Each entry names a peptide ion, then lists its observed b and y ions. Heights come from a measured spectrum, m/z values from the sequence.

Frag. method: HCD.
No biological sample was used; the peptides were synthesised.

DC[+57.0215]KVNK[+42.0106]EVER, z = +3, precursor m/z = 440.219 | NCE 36
175.1190(68) (y1)
202.1186(2) (y3++)
276.0649(23) (b2)
304.1616(46) (y2)
351.6927(3) (y5++)
403.2299(100) (y3)
404.1598(9) (b3)
503.2282(22) (b4)
522.2958(12) (y8++)
532.2725(71) (y4)
602.3112(1) (y9++)
617.2712(12) (b5)
702.3781(20) (y5)
787.3767(2) (b6)
816.4210(31) (y6)
915.4894(19) (y7)

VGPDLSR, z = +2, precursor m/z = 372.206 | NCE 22
157.0972(8) (b2)
262.1510(2) (y2)
294.1610(100) (y5++)
322.6718(22) (y6++)
375.2350(5) (y3)
490.2620(8) (y4)
587.3148(18) (y5)
644.3362(34) (y6)

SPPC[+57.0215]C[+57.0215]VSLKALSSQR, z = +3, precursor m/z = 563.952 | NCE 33
175.1190(7) (y1)
185.0921(19) (b2)
390.2096(3) (y3)
395.2325(5) (y7++)
477.2416(20) (y4)
495.2906(2) (y9++)
544.8248(2) (y10++)
590.3256(19) (y5)
624.8401(9) (y11++)
661.3628(37) (y6)
701.2745(4) (b6)
704.8554(20) (y12++)
753.3818(100) (y13++)
789.4577(15) (y7)
801.9081(3) (y14++)
902.5418(6) (y8)
989.5738(20) (y9)
1088.6422(7) (y10)
1248.6729(11) (y11)

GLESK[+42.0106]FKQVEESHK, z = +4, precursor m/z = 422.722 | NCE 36
147.1128(55) (y1)
171.1128(79) (b2)
186.1055(5) (y3++)
284.1717(76) (y2)
300.1554(2) (b3)
364.6823(3) (y6++)
371.2037(86) (y3)
387.1874(24) (b4)
492.7591(22) (y8++)
500.2463(70) (y4)
557.2930(8) (b5)
566.2933(14) (y9++)
629.2889(100) (y5)
651.3461(13) (y10++)
694.8621(5) (y11++)
728.3574(67) (y6)
856.4159(29) (y7)
984.5109(12) (y8)
1131.5793(4) (y9)

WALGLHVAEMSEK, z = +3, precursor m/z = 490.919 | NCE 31
147.1128(32) (y1)
258.1237(21) (b2)
276.1554(11) (y2)
339.6897(4) (b6++)
363.1874(22) (y3)
371.2078(2) (b3)
397.1917(2) (y7++)
428.2292(2) (b4)
465.7211(77) (y8++)
494.2279(25) (y4)
522.2631(12) (y9++)
550.7739(49) (y10++)
598.3000(5) (b11++)
607.3159(75) (y11++)
623.2705(19) (y5)
642.8345(100) (y12++)
678.3722(2) (b6)
694.3076(84) (y6)
793.3760(59) (y7)
930.4349(28) (y8)
1043.5190(2) (y9)
1100.5405(11) (y10)

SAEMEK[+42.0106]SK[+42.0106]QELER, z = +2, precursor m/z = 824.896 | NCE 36
159.0764(44) (b2)
175.1190(34) (y1)
288.1190(52) (b3)
304.1616(17) (y2)
417.2456(23) (y3)
419.1595(5) (b4)
546.2882(21) (y4)
548.2021(3) (b5)
551.2986(2) (y8++)
674.3468(30) (y5)
718.3076(2) (b6)
844.4523(32) (y6)
931.4843(100) (y7)
1101.5898(60) (y8)
1230.6324(42) (y9)
1361.6730(20) (y10)
1490.7156(4) (y11)

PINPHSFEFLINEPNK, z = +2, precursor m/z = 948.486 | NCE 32
147.1128(6) (y1)
211.1441(37) (b2)
261.1557(17) (y2)
325.1870(42) (b3)
358.2085(100) (y3)
487.2511(7) (y4)
535.2587(5) (b9++)
601.2940(40) (y5)
646.3307(5) (b6)
714.3781(17) (y6)
737.8699(38) (y12++)
786.3963(26) (y13++)
827.4622(6) (y7)
922.4418(6) (b8)
974.5306(8) (y8)
1069.5101(16) (b9)
1103.5731(6) (y9)
1182.5942(23) (b10)
1250.6416(24) (y10)
1295.6783(8) (b11)
1337.6736(42) (y11)
1474.7325(5) (y12)
1538.7638(15) (b13)
1571.7853(26) (y13)

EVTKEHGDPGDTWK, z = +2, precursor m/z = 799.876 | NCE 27
147.1128(6) (y1)
333.1921(12) (y2)
434.2398(15) (y3)
458.2609(6) (b4)
587.3035(6) (b5)
633.7835(6) (b12++)
635.2966(9) (y11++)
685.8204(18) (y12++)
703.3409(100) (y6)
724.3624(9) (b6)
875.3893(15) (y8)
896.4108(76) (b8)
1012.4483(18) (y9)
1165.5120(12) (b11)

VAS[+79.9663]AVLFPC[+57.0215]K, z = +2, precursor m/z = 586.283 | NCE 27
147.1128(8) (y1)
171.1128(22) (b2)
307.1435(7) (y2)
338.1112(10) (b3)
404.1962(100) (y3)
409.1483(7) (b4)
508.2167(7) (b5)
551.2646(59) (y4)
621.3008(3) (b6)
664.3487(72) (y5)
763.4171(32) (y6)
834.4542(10) (y7)
1001.4526(22) (y8)
1072.4897(6) (y9)

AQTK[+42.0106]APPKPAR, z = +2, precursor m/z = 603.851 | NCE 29
175.1190(3) (y1)
200.1030(15) (b2)
301.1506(3) (b3)
333.2083(4) (y6++)
343.2088(21) (y3)
471.2562(3) (b4)
504.3035(35) (y9++)
542.2933(13) (b5)
568.3566(11) (y5)
665.4093(100) (y6)
736.4464(31) (y7)
906.5519(13) (y8)
1007.5997(26) (y9)

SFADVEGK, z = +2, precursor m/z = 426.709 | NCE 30
147.1128(3) (y1)
204.1343(27) (y2)
235.1077(25) (b2)
306.1448(2) (b3)
333.1768(14) (y3)
383.1925(3) (y7++)
421.1718(1) (b4)
432.2453(19) (y4)
547.2722(22) (y5)
618.3093(100) (y6)
765.3777(4) (y7)

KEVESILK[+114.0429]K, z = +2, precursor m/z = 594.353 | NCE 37
147.1128(21) (y1)
258.1448(19) (b2)
357.2133(16) (b3)
389.2507(100) (y2)
486.2558(7) (b4)
502.3347(52) (y3)
521.3006(1) (b8++)
573.2878(7) (b5)
615.4188(14) (y4)
686.3719(16) (b6)
702.4509(41) (y5)
799.4560(18) (b7)
831.4935(40) (y6)
930.5618(52) (y7)
1041.5939(11) (b8)
1059.6045(33) (y8)

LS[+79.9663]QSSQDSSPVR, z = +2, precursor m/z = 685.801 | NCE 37
175.1190(29) (y1)
274.1874(3) (y2)
281.0897(4) (b2)
371.2401(41) (y3)
394.6985(2) (y7++)
458.2722(27) (y4)
545.3042(100) (y5)
660.3311(73) (y6)
788.3897(47) (y7)
875.4218(74) (y8)
962.4537(83) (y9)
1090.5123(6) (y10)

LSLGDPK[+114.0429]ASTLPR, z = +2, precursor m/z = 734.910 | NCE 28
175.1190(4) (y1)
201.1234(12) (b2)
272.1717(13) (y2)
371.2289(2) (b4)
385.2558(6) (y3)
486.2558(16) (b5)
492.2853(100) (y8++)
549.7988(8) (y9++)
573.3355(15) (y5)
578.3094(9) (y10++)
634.8515(37) (y11++)
644.3726(15) (y6)
678.3675(16) (y12++)
825.4465(4) (b7)
886.5105(3) (y7)
896.4836(5) (b8)
983.5632(80) (y8)
1084.5634(3) (b10)
1098.5902(14) (y9)
1155.6117(23) (y10)
1197.6473(3) (b11)
1268.6957(5) (y11)